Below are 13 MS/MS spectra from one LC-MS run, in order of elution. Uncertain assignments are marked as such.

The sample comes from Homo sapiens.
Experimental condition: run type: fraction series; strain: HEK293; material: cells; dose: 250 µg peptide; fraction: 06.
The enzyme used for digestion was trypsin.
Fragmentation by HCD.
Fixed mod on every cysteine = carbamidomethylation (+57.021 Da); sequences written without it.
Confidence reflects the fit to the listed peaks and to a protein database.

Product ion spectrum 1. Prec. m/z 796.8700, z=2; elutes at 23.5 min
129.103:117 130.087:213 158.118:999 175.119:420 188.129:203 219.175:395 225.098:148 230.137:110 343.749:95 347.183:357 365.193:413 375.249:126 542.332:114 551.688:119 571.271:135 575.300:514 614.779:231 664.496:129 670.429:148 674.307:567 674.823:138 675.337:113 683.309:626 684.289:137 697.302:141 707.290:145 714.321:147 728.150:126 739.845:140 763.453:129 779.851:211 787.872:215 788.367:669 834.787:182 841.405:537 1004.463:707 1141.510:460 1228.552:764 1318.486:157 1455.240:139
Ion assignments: y1 +R = 175.12 | y5 = 575.30 | y7 +HE = 841.41 | y8 +Y = 1004.46 | y9 +H = 1141.51 | y9(2+) = 571.27 | y10 +S = 1228.55 | y10(2+) = 614.78 | y11(2+) +H = 683.31 | y12(2+) +L = 739.85 | b3 +NLH = 365.19 | y11-H2O(2+) = 674.31 | b3-H2O = 347.18 | parent-H2O(2+) = 787.87 | parent-NH3(2+) = 788.37 | int HS = 225.10
Assignment: NLHSHYHEAPMTR
How sure: very high
PTMs: none | Backbone bonds with an ion: 8 of 12 | Protein: Protein O-mannosyl-transferase 2 (POMT2, Q9UKY4) | Position in protein: 422-434 | Residues whose order the peaks leave open: H7-E8, A9-T12

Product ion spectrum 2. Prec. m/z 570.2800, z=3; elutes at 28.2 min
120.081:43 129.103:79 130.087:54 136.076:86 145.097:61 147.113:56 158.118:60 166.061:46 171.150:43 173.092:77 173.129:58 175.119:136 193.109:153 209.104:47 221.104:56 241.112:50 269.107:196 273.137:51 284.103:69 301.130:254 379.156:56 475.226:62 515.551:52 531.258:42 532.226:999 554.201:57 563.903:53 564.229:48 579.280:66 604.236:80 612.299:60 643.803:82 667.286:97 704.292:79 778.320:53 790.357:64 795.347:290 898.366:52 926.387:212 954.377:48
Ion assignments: y1 +K = 147.11 | y5 = 579.28 | y12(2+) = 643.80 | y13(3+) +H = 475.23 | b2 +TA = 173.09 | y1-H2O = 129.10 | y1-NH3 = 130.09 | a2 = 145.10 | immonium F = 120.08
Assignment: TALHHAAFSGHGEM[+15.9949]VK
How sure: high
PTMs: oxidation on M14 | Backbone bonds with an ion: 5 of 15 | Protein: Serine/threonine-protein phosphatase 6 regulatory ankyrin repeat subunit A (ANKRD28, O15084) | Position in protein: 142-157 | Residues whose order the peaks leave open: T1-A2, H5-H11, G12-V15

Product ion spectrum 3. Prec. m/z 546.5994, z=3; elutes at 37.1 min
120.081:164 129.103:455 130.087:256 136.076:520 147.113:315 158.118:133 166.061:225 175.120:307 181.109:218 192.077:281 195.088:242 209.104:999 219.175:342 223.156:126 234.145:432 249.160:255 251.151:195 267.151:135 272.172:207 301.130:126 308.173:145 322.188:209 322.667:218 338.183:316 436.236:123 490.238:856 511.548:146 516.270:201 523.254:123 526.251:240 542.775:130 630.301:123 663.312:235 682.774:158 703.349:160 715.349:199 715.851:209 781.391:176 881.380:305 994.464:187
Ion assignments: y1 +K = 147.11 | y2 +S = 234.15 | y4 +YE = 526.25 | y5 +H = 663.31 | y7 +SM = 881.38 | y8 +L = 994.46 | y10(2+) +HQ = 630.30 | y12(2+) +LG = 715.35 | b2 +AH = 209.10 | b3 +L = 322.19 | b5 +GH = 516.27 | b6(2+) +Q = 322.67 | y1-H2O = 129.10 | y1-NH3 = 130.09 | a2 = 181.11 | int GH = 195.09 | int HL-CO = 223.16 | int HL = 251.15 | int HY = 301.13 | int HLG = 308.17 | immonium Y = 136.08 | y12(2+) 13C = 715.85
Assignment: AHLGHQLSMHYESK
How sure: very high
PTMs: none | Backbone bonds with an ion: 10 of 13 | Protein: Centrosomal protein of 290 kDa (CEP290, O15078) | Position in protein: 2182-2195 | Residues whose order the peaks leave open: A1-H2, S8-M9, Y11-E12

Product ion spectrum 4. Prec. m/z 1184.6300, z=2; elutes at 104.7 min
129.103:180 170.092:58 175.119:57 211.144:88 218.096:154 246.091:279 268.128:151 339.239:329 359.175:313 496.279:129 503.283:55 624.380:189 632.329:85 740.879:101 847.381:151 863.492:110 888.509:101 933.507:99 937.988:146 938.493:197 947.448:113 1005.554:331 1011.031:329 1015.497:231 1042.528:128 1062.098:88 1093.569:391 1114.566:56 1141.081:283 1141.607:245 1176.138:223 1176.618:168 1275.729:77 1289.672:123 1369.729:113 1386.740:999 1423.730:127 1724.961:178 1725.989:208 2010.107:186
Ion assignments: y4 = 503.28 | y5 +E = 632.33 | y9 = 1093.57 | y12 +PPV = 1386.74 | y15 +PLK = 1724.96 | y18 +PST = 2010.11 | y18(2+) = 1005.55 | y19(2+) +L = 1062.10 | b2 +NM = 246.09 | b3 +L = 359.18 | b17(2+) = 933.51 | y1-H2O = 129.10 | a2 = 218.10 | int LP = 211.14 | int PLK = 339.24 | int PSTPL = 496.28
Assignment: NMLPSTPLKPPVPNLHEDIQK
How sure: high
PTMs: none | Backbone bonds with an ion: 7 of 20 | Protein: Protein transport protein Sec24A (SEC24A, O95486) | Position in protein: 358-378 | Residues whose order the peaks leave open: N1-M2, P4-T6, P7-K9, P10-V12, P13-H16, D18-K21

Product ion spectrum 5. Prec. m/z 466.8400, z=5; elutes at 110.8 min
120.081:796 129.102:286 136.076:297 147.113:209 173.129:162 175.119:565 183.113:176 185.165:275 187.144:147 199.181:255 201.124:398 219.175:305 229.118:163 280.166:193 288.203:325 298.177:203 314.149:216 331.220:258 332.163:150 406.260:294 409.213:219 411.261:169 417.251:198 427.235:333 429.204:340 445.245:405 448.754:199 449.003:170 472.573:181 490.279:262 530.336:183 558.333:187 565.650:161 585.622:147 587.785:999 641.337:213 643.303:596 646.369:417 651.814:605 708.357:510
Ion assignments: y1 +R = 175.12 | y2 +R = 331.22 | y6(2+) = 409.21 | y9(2+) +GYH = 587.79 | y10(2+) +Q = 651.81 | y11(2+) +L = 708.36 | y11(3+) = 472.57 | b3 +FPS = 332.16 | b4 +L = 445.25 | b5 +L = 558.33 | y10-NH3(2+) = 643.30 | b3-H2O = 314.15 | b4-H2O = 427.24 | a4 = 417.25 | a5 = 530.34 | int SL-CO = 173.13 | int SL-H2O = 183.11 | int SL = 201.12 | int EV = 229.12 | int PSL-H2O = 280.17 | int PSL = 298.18 | int PSLL = 411.26 | immonium F = 120.08 | immonium Y = 136.08
Assignment: FPSLLQ[+0.9840]EVLQGYHHHPDRR
How sure: high
Alternative assignments: FPSLLQEVLQGYHHHPDRR as its M+1 isotope (very low)
PTMs: deamidation on Q6 | Backbone bonds with an ion: 9 of 18 | Protein: Transcription factor 20 (TCF20, Q9UGU0) | Position in protein: 749-767 | Residues whose order the peaks leave open: F1-S3, Q6-V8, G11-H13, H14-D17

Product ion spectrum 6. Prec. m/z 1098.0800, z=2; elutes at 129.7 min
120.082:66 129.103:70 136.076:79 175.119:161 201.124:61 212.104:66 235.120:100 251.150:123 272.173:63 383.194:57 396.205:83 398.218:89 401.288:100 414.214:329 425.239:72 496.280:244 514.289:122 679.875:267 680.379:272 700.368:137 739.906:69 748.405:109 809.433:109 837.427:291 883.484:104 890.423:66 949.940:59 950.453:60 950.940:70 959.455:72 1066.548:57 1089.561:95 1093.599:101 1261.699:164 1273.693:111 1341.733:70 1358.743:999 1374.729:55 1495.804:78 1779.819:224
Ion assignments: y1 +R = 175.12 | y2 +P = 272.17 | y11 = 1093.60 | y13 +PA = 1261.70 | y14 +P = 1358.74 | y14(2+) = 679.88 | y15 +H = 1495.80 | y15(2+) = 748.41 | b5 = 514.29 | b6 +W = 700.37 | b7 +H = 837.43 | b4-H2O = 425.24 | b5-H2O = 496.28 | a2 = 201.12 | a7 = 809.43 | int HP = 235.12 | y14(2+) 13C = 680.38
Assignment: DIITAWHPPAPLPSPGTTAPR
How sure: high
PTMs: none | Backbone bonds with an ion: 7 of 20 | Protein: Interleukin-1 receptor-associated kinase 1 (IRAK1, P51617) | Position in protein: 97-117 | Residues whose order the peaks leave open: D1-A5, P9-A10, P11-A19

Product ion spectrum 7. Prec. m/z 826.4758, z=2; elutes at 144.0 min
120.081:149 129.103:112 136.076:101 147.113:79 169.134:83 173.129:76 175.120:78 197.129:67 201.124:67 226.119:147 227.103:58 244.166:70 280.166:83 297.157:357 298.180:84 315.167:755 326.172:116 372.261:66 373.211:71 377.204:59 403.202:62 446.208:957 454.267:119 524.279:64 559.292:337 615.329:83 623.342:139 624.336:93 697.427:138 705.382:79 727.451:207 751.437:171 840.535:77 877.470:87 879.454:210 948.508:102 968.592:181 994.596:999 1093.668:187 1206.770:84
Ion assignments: y1 +K = 147.11 | y2 +P = 244.17 | y3 +K = 372.26 | y6 +PEV = 697.43 | y9 +PVT = 994.60 | y10 +V = 1093.67 | b3 +[+43.0058]-LSA = 315.17 | b4 +M = 446.21 | b5 +L = 559.29 | b2-H2O = 226.12 | b3-H2O = 297.16 | a1 = 129.10 | int VP-CO = 169.13 | int VT-CO = 173.13 | int VP = 197.13 | int VT = 201.12 | int PE = 227.10 | int PEV = 326.17 | int SAML = 403.20 | int PEVK = 454.27 | int PVTPEV = 623.34
Assignment: [+43.0058]-LSAMLVPVTPEVKPK
How sure: very high
PTMs: carbamylation on the N-terminus | Backbone bonds with an ion: 8 of 14 | Protein: High mobility group nucleosome-binding domain-containing protein 5 (HMGN5, P82970) | Position in protein: 23-37 | Residues whose order the peaks leave open: L1-A3, P7-T9, P10-V12

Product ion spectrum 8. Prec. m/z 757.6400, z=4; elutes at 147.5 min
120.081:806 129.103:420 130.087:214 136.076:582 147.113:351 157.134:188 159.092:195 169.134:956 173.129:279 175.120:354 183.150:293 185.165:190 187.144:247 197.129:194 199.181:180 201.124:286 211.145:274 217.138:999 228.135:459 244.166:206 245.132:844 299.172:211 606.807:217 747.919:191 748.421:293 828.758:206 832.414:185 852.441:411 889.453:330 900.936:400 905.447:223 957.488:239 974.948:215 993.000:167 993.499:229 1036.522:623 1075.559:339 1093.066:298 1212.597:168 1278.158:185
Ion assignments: y1 +K = 147.11 | y8 = 905.45 | y11 +HGI = 1212.60 | y11(2+) = 606.81 | y15(2+) = 832.41 | y16(2+) +H = 900.94 | y17(2+) +I = 957.49 | y18(2+) +A = 993.00 | y19(2+) +S = 1036.52 | y20(2+) +L = 1093.07 | y23(3+) +ADL = 828.76 | y24(2+) +A = 1278.16 | y24(3+) = 852.44 | b2 +LM = 245.13 | y1-H2O = 129.10 | y1-NH3 = 130.09 | a2 = 217.14 | int LS-CO = 173.13 | int LS = 201.12 | int VQ = 228.14 | int VQA = 299.17 | y18(2+) 13C = 993.50
Assignment: LMVQAADLLSAIHNSLHHGIQAQNDTTK as its M+1 isotope
How sure: moderate
Alternative assignments: LMVQ[+0.9840]AADLLSAIHNSLHHGIQAQNDTTK (very low)
Protein: N-alpha-acetyltransferase 35, NatC auxiliary subunit (NAA35, Q5VZE5) | Position in protein: 264-291

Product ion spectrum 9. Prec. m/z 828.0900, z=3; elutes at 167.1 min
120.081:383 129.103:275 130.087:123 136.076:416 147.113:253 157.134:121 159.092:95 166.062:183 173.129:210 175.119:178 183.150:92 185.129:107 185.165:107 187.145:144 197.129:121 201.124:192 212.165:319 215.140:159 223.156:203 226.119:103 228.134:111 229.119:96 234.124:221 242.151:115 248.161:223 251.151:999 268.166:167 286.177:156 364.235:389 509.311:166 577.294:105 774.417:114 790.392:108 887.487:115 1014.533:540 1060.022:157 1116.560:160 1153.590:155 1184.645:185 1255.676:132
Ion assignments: y1 +K = 147.11 | y2 +T = 248.16 | y7 = 887.49 | y9 +HE = 1153.59 | y9(2+) = 577.29 | y18(2+) = 1060.02 | y19(2+) +L = 1116.56 | y20(3+) +H = 790.39 | b2 +LH = 251.15 | b3 +L = 364.24 | y1-H2O = 129.10 | y1-NH3 = 130.09 | a2 = 223.16 | int AL-CO = 157.13 | int LS-CO = 173.13 | int AL = 185.13 | int IT-CO = 187.15 | int IT-H2O = 197.13 | int LS = 201.12 | int IT = 215.14 | immonium F = 120.08 | immonium Y = 136.08
Assignment: LHLSQFNSMSALHEIYSYITK
How sure: high
PTMs: none | Backbone bonds with an ion: 7 of 20 | Protein: Plexin-A1 (PLXNA1, Q9UIW2) | Position in protein: 1841-1861 | Residues whose order the peaks leave open: S4-L12, H13-E14, I15-I19

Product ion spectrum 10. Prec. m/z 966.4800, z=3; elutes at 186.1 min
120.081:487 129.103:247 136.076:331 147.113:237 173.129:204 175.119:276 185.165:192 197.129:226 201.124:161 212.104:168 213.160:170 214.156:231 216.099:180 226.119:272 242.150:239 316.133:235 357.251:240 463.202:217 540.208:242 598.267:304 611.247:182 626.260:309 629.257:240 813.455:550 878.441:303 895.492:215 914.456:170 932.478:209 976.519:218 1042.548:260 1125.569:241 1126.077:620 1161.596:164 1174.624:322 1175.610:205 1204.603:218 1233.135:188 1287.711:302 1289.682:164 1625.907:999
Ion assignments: y1 +K = 147.11 | y11 = 1174.62 | y12 +I = 1287.71 | y15 +PQI = 1625.91 | y15(2+) = 813.46 | y20(2+) = 1126.08 | y21(2+) +A = 1161.60 | y1-H2O = 129.10 | b7-H2O = 629.26 | int SL-CO = 173.13 | int SL = 201.12 | int QI-CO = 214.16 | int QS = 216.10 | int PQ = 226.12 | int QI = 242.15 | int PMS = 316.13 | int PMSF = 463.20 | immonium F = 120.08 | immonium Y = 136.08
Assignment: SDQSASAPMSFYPQIINTFHIASSLGK
How sure: low

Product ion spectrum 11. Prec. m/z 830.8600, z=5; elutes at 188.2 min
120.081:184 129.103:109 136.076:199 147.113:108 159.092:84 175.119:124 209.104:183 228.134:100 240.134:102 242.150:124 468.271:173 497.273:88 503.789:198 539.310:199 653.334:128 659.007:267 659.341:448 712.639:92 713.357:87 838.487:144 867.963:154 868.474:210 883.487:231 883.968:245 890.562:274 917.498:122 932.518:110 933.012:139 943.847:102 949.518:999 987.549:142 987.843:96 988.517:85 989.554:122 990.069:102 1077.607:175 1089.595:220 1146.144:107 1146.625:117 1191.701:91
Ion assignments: y1 +R = 175.12 | y3 +HR = 468.27 | y12(2+) = 713.36 | y15(2+) +PVL = 867.96 | y19(2+) = 1089.60 | y20(2+) +I = 1146.14 | y24(3+) = 883.49 | y26(3+) +PT = 949.52 | b2 +IQ = 242.15 | b8 = 838.49 | b11 +PAA = 1077.61 | b10-NH3 = 989.55 | int NL = 228.13 | int PAA = 240.13 | immonium F = 120.08
Assignment: IQANLAINPAALLPTAASQISEVKPVLPELAFPSSEHRR as its M+1 isotope
How sure: moderate
Alternative assignments: IQANLAINPAALLPTAASQ[+0.9840]ISEVKPVLPELAFPSSEHRR (very low)

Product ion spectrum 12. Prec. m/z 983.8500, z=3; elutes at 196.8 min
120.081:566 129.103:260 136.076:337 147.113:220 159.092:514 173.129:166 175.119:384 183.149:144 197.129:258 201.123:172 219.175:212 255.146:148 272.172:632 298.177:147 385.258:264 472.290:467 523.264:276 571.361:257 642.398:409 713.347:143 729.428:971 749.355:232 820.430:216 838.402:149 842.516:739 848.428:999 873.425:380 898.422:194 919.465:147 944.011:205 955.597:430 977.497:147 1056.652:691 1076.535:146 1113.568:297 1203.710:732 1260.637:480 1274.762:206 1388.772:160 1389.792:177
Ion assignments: y1 +R = 175.12 | y2 +P = 272.17 | y3 +L = 385.26 | y4 +S = 472.29 | y5 +V = 571.36 | y6 +A = 642.40 | y7 +S = 729.43 | y8 +L = 842.52 | y9 +L = 955.60 | y10 +T = 1056.65 | y11 +F = 1203.71 | y12 +A = 1274.76 | y13 +N = 1388.77 | b2 +VT = 201.12 | b5 +GQH = 523.26 | b7 +PE = 749.36 | b8 +V = 848.43 | b11 +PPA = 1113.57 | b12 +F = 1260.64 | b16(2+) = 873.43 | y2-NH3 = 255.15 | a2 = 173.13 | a8 = 820.43 | int VP = 197.13 | int SLP = 298.18 | int PPAFWN = 713.35 | immonium F = 120.08 | immonium W = 159.09
Assignment: VTGQHPEVPPAFWNNAFTLLSAVSLPR as its M+1 isotope
How sure: moderate
Alternative assignments: VTGQHPEVPPAFWNN[+0.9840]AFTLLSAVSLPR (very low)
Protein: Nucleolar complex protein 4 homolog (NOC4L, Q9BVI4) | Position in protein: 195-221

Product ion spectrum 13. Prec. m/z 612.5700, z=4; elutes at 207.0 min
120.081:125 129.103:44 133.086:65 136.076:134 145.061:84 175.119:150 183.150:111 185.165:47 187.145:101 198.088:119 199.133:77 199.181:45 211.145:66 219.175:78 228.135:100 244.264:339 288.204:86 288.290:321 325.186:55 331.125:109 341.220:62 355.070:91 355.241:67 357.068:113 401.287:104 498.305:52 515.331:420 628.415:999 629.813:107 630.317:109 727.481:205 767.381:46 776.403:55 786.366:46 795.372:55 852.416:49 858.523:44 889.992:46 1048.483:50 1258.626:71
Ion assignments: y1 +R = 175.12 | y2 +L = 288.20 | y3 +L = 401.29 | y4 +N = 515.33 | y5 +L = 628.42 | y6 +V = 727.48 | y7 +M = 858.52 | b2 +GS = 145.06 | b4 +AD = 331.13 | y4-NH3 = 498.31 | b3-H2O = 198.09 | b9-H2O = 795.37 | b15-NH3(2+) = 786.37 | int PL-CO = 183.15 | int PL = 211.15 | int LN = 228.14 | int PLN = 325.19 | int LNL = 341.22 | immonium F = 120.08 | immonium Y = 136.08
Assignment: GSADPLNSAFHLTYNMVLNLLR as its M+1 isotope
How sure: high
PTMs: none | Backbone bonds with an ion: 9 of 21 | Protein: Exosome RNA helicase MTR4 (MTREX, P42285) | Position in protein: 554-575 | Residues whose order the peaks leave open: G1-S2, A3-D4, P5-N15